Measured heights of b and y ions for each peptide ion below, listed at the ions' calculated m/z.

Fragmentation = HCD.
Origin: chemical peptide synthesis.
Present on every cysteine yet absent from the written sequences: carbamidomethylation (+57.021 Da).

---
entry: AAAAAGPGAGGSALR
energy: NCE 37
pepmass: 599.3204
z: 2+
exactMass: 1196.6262
Mz: [143.081, 175.119, 214.119, 285.156, 393.217, 503.294, 560.315, 631.352, 688.374, 785.426, 842.448, 913.485, 984.522, 1055.559]
height: [31, 27, 64, 29, 25, 3, 26, 19, 19, 62, 100, 39, 11, 5]
annotation: ["b2+", "y1+", "b3+", "b4+", "y9++", "y5+", "y6+", "y7+", "y8+", "y9+", "y10+", "y11+", "y12+", "y13+"]

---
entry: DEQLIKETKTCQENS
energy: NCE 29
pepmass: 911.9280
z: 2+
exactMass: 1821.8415
Mz: [220.093, 245.077, 349.135, 373.135, 477.194, 484.211, 486.219, 599.304, 612.780, 637.225, 669.322, 725.864, 737.864, 789.893, 802.385, 854.415, 856.441, 859.407, 866.367, 957.489, 967.415, 1085.584, 1096.458, 1186.631, 1224.552, 1337.637, 1346.662]
height: [3, 16, 3, 100, 6, 11, 91, 25, 4, 7, 5, 6, 5, 11, 19, 15, 16, 30, 14, 12, 17, 7, 23, 5, 46, 10, 5]
annotation: ["y2+", "b2+", "y3+", "b3+", "y4+", "y8++", "b4+", "b5+", "y10++", "y5+", "y11++", "y12++", "b12++", "y13++", "b13++", "y14++", "b7+", "b14++", "y7+", "b8+", "y8+", "b9+", "y9+", "b10+", "y10+", "y11+", "b11+"]

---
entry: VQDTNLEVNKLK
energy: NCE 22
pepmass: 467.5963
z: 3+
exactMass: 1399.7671
Mz: [147.113, 228.134, 251.671, 260.197, 301.205, 343.161, 365.727, 388.292, 422.269, 444.209, 479.290, 502.335, 529.814, 558.252, 571.296, 587.327, 601.403, 627.838, 651.357, 671.336, 730.446, 800.378, 843.530, 957.573]
height: [3, 17, 1, 2, 2, 2, 1, 1, 2, 2, 2, 6, 7, 7, 1, 100, 14, 1, 57, 4, 9, 2, 2, 1]
annotation: ["y1+", "b2+", "y4++", "y2+", "y5++", "b3+", "y6++", "y3+", "y7++", "b4+", "y8++", "y4+", "y9++", "b5+", "b10++", "y10++", "y5+", "b11++", "y11++", "b6+", "y6+", "b7+", "y7+", "y8+"]

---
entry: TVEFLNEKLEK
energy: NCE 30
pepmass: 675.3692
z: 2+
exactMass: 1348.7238
Mz: [147.113, 201.123, 330.166, 389.239, 437.256, 477.234, 510.790, 517.334, 575.311, 624.845, 646.377, 760.420, 833.404, 873.504, 1020.572, 1149.615, 1203.626]
height: [12, 100, 20, 4, 1, 6, 7, 6, 28, 7, 4, 24, 1, 24, 31, 52, 3]
annotation: ["y1+", "b2+", "b3+", "y3+", "y7++", "b4+", "y8++", "y4+", "y9++", "y10++", "y5+", "y6+", "b7+", "y7+", "y8+", "y9+", "b10+"]

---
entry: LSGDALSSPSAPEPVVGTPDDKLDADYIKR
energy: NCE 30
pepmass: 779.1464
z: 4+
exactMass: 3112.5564
Mz: [175.119, 201.123, 258.145, 373.172, 444.209, 557.293, 569.297, 579.361, 602.320, 618.833, 634.670, 644.325, 710.036, 724.873, 731.357, 765.425, 775.396, 803.907, 853.441, 880.452, 902.976, 951.502, 986.479, 993.536, 1016.023, 1064.550, 1212.574, 1448.738]
height: [22, 17, 4, 6, 15, 15, 6, 12, 4, 24, 54, 9, 12, 49, 13, 15, 31, 60, 74, 16, 15, 100, 23, 13, 11, 33, 14, 11]
annotation: ["y1+", "b2+", "b3+", "b4+", "b5+", "b6+", "y15+++", "y4+", "y16+++", "y10++", "y17+++", "b7+", "y19+++", "y12++", "b8+", "y6+", "y13++", "y14++", "y15++", "y7+", "y16++", "y17++", "b11+", "y8+", "y18++", "y19++", "b13+", "y12+"]

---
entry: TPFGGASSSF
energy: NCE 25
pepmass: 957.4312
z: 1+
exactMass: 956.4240
Mz: [166.086, 199.108, 253.118, 340.150, 346.176, 403.198, 427.182, 460.219, 498.219, 531.256, 555.241, 612.262, 618.288, 705.320, 759.331, 792.352, 856.384]
height: [1, 16, 6, 6, 16, 24, 7, 28, 4, 100, 14, 53, 58, 38, 36, 38, 60]
annotation: ["y1+", "b2+", "y2+", "y3+", "b3+", "b4+", "y4+", "b5+", "y5+", "b6+", "y6+", "y7+", "b7+", "b8+", "y8+", "b9+", "y9+"]

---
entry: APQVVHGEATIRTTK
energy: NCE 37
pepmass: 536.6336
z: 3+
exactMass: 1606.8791
Mz: [147.113, 169.097, 248.160, 297.156, 349.208, 395.743, 409.711, 488.775, 495.293, 505.309, 557.304, 606.838, 618.393, 656.373, 719.441, 720.402, 768.928, 790.478, 919.521, 976.542, 1113.601, 1212.670]
height: [13, 15, 2, 6, 2, 6, 8, 12, 2, 9, 100, 30, 12, 44, 24, 35, 19, 41, 18, 85, 32, 9]
annotation: ["y1+", "b2+", "y2+", "b3+", "y3+", "y7++", "b8++", "y9++", "b5+", "y4+", "y10++", "y11++", "y5+", "y12++", "y6+", "y13++", "y14++", "y7+", "y8+", "y9+", "y10+", "y11+"]

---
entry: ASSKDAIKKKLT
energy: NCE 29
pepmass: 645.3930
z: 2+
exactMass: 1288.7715
Mz: [361.245, 489.230, 489.340, 529.322, 560.267, 566.358, 585.864, 609.874, 673.352, 916.583, 929.541, 1057.636]
height: [12, 15, 7, 38, 6, 13, 100, 11, 12, 12, 9, 7]
annotation: ["y3+", "b5+", "y4+", "b10++", "b6+", "y10++", "b11++", "y11++", "b7+", "y8+", "b9+", "b10+"]